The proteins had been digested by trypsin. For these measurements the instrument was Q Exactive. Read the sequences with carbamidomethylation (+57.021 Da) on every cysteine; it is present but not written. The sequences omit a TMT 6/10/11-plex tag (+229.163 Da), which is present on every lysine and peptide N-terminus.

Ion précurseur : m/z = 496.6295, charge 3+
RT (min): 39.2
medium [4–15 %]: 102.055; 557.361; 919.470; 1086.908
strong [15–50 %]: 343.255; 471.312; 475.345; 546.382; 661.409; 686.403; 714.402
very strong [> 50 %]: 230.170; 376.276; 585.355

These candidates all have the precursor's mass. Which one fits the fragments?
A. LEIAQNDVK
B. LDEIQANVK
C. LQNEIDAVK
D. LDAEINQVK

Answer: C (LQNEIDAVK). Matched b and y ion counts: 3 for A, 3 for B, 8 for C and 3 for D.

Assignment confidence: 99%
Matched peaks:
mz,ion
102.055,E immonium
230.170,tag ion
343.255,b1
376.276,y1
471.312,b2
475.345,y2
546.382,y3
557.361,a3
585.355,b3
661.409,y4
686.403,a4
714.402,b4